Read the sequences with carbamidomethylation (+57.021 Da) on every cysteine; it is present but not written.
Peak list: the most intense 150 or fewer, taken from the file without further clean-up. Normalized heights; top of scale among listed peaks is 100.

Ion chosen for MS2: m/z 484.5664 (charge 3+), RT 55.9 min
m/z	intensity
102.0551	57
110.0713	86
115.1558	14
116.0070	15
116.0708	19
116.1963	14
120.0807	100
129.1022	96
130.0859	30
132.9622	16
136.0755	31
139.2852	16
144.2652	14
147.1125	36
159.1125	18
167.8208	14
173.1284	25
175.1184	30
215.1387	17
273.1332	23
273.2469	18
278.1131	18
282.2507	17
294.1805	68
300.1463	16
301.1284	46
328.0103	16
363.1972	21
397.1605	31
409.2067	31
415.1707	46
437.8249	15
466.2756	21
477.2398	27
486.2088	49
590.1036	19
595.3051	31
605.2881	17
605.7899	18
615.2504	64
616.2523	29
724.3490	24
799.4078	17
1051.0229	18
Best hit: HYNAELESVDFK - 0.99
Modifications: none | Calculated monoisotopic mass: 1450.6729 Da | Explained intensity: 67% | Cleavages seen: 9 of 11 | Taxon: Sparus aurata
Labelled peaks: 120.0807 immonium F, 129.1022 y1-H2O, 110.0713 immonium H, 294.1805 y2, 615.2504 b5, 102.0551 immonium E, 486.2088 b4, 415.1707 b3, 301.1284 b2, 147.1125 y1, 409.2067 y3, 136.0755 immonium Y, 595.3051 y5, 397.1605 b3-H2O, 130.0859 y1-NH3, 616.2523 b5 13C, 724.3490 y6, 273.1332 a2, 278.1131 int YN

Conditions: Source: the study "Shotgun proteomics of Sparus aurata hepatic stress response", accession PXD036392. Sample source (organism): Sparus aurata. The sample: material: liver; trial: overcrowding; time: 54 days. Cleavage enzyme: trypsin. MS instrument: Q Exactive.